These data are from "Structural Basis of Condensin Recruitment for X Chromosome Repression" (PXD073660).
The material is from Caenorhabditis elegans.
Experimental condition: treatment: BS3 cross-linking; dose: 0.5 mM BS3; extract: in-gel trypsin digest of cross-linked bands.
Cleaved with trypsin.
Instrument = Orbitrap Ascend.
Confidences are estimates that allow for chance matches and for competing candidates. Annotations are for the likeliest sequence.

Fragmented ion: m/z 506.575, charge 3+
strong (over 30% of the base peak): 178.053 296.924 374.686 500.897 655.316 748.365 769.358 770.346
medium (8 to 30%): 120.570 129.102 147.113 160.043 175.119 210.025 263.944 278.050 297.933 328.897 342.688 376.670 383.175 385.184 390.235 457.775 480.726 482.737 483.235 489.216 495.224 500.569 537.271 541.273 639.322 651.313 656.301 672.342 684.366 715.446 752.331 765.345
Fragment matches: 147.113 is y1 +K | 390.235 is y4 +SGV | 537.271 is y5 +M[Oxidation] | 651.313 is y6 +N | 748.365 is y7 +P | 374.686 is y7++ | 770.346 is b6 | 684.366 is y7-CH4SO | 342.688 is y7-CH4SO++ | 129.102 is a1 | 500.569 is parent-H2O+++ | 500.897 is parent-NH3+++
What it could be:
1) [Carbamyl]-IRNDNNPNM[Oxidation]SGVK (65%)
2) other (35%)
Observed mass: 1516.703 Da